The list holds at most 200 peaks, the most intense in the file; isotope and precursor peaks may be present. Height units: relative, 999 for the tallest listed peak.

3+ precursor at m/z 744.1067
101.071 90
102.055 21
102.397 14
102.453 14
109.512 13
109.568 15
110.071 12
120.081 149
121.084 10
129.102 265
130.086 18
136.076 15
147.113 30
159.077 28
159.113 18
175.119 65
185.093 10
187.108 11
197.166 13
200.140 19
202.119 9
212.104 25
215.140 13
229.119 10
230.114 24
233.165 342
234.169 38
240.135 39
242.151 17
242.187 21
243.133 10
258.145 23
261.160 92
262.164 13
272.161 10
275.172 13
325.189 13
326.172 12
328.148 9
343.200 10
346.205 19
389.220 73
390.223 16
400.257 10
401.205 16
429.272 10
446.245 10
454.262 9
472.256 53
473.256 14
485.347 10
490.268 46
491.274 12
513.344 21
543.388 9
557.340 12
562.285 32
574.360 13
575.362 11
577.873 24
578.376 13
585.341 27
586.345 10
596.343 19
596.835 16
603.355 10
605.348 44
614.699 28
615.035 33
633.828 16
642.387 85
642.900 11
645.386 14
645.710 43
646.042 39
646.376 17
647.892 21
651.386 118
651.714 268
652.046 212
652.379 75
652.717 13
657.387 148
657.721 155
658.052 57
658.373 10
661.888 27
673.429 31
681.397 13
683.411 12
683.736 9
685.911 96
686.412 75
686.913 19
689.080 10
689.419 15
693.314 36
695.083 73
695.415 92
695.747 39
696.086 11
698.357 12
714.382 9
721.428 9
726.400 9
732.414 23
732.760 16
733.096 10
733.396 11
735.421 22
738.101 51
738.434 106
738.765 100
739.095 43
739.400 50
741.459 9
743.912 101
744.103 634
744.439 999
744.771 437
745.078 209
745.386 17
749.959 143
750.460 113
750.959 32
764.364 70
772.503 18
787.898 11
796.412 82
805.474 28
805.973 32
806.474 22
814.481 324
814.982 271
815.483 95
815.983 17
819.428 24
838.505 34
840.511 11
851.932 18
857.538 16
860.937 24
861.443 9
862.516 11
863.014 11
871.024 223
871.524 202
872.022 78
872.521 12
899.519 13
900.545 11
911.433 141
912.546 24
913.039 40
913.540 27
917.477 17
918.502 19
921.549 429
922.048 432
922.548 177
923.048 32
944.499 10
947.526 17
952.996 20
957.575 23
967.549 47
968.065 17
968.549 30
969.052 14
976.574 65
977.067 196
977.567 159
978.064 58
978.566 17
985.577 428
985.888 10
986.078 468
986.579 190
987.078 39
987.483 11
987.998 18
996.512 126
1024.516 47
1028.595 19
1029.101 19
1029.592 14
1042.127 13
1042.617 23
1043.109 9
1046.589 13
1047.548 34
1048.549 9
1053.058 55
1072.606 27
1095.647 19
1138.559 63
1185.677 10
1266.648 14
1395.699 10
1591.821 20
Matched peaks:
- 101.071: immonium Q
- 102.055: immonium E
- 120.081: immonium F
- 121.084: immonium F iso1
- 175.119: y1
- 202.119: int QT-CO
- 212.104: int QT-H2O
- 215.140: int TI
- 229.119: int EV
- 230.114: int QT
- 233.165: a2
- 234.169: a2 iso1
- 240.135: int EK-H2O
- 242.151: int IQ
- 243.133: int IE
- 258.145: int EK
- 261.160: b2
- 262.164: b2 iso1
- 325.189: int IQT-H2O
- 343.200: int IQT
- 389.220: b3
- 390.223: b3 iso1
- 401.205: int SEAL
- 429.272: y7^2
- 472.256: b4-H2O
- 473.256: b4-H2O iso1
- 490.268: b4
- 491.274: b4 iso1
- 577.873: y10^2
- 578.376: y10^2 iso1
- 585.341: b5-H2O
- 586.345: b5-H2O iso1
- 603.355: b5
- 614.699: y16^3
- 615.035: y16^3 iso1
- 657.387: y17^3
- 657.721: y17^3 iso1
- 658.052: y17^3 iso2
- 685.911: y12^2
- 686.412: y12^2 iso1
- 686.913: y12^2 iso2
- 695.083: y18^3
- 695.415: y18^3 iso1
- 695.747: y18^3 iso2
- 696.086: y18^3 iso3
- 714.382: b6-H2O
- 738.101: precursor-H2O^3
- 738.434: precursor-NH3^3
- 738.765: precursor-NH3^3 iso1
- 739.095: precursor-NH3^3 iso2
- 744.103: precursor^3
- 744.439: precursor^3 iso1
- 744.771: precursor^3 iso2
- 749.959: y13^2
- 750.460: y13^2 iso1
- 750.959: y13^2 iso2
- 805.474: y14-H2O^2
- 805.973: y14-NH3^2
- 806.474: y14-NH3^2 iso1
- 814.481: y14^2
- 814.982: y14^2 iso1
- 815.483: y14^2 iso2
- 815.983: y14^2 iso3
- 840.511: y7-NH3
- 857.538: y7
- 862.516: y15-NH3^2
- 863.014: y15-NH3^2 iso1
- 871.024: y15^2
- 871.524: y15^2 iso1
- 872.022: y15^2 iso2
- 872.521: y15^2 iso3
- 912.546: y16-H2O^2
- 913.039: y16-NH3^2
- 913.540: y16-NH3^2 iso1
- 921.549: y16^2
- 922.048: y16^2 iso1
- 922.548: y16^2 iso2
- 923.048: y16^2 iso3
- 947.526: b8
- 976.574: y17-H2O^2
- 977.067: y17-NH3^2
- 977.567: y17-NH3^2 iso1
- 978.064: y17-NH3^2 iso2
- 978.566: y17-NH3^2 iso3
- 985.577: y17^2
- 986.078: y17^2 iso1
- 986.579: y17^2 iso2
- 987.078: y17^2 iso3
- 1028.595: b18^2
- 1029.101: b18^2 iso1
- 1042.127: y18^2
Plausible peptides: {"FIQTIEKSEALIGKEVLRR": "99%"}
Chemical formula: C100H172N28O29 | Monoisotopic mass: 2229.2845 Da | Precursor error: +6.2 ppm | Share of listed intensity explained: 72% | From protein: DUF2193 domain-containing protein (MMP0961, Q6LYM9) | Observed mass: 2229.298 Da
Looks chimeric with: KLSAIEPVEKNIFAMSEAQK/3 at m/z 745.07, with y1 147.113, b2 242.187, y2 275.172, b4 400.257, b5 513.344, y5 562.285, b6 642.387, y7 764.364, b8 838.505, y8 911.433, b9 967.549, y9 1024.516, b10 1095.647, y10 1138.559, y11 1266.648, y12 1395.699, y14 1591.821

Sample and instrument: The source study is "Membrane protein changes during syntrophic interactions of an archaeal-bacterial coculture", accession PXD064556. The study's record names Nitratidesulfovibrio vulgaris str. Hildenborough and Methanococcus maripaludis S2. Experimental condition: treatment: monoculture; material: whole cells; medium: CCMA medium, anaerobic, 37 °C; time: stationary phase. Protease for the digest: trypsin. Spectra from Orbitrap Exploris 480, fragmentation method HCD.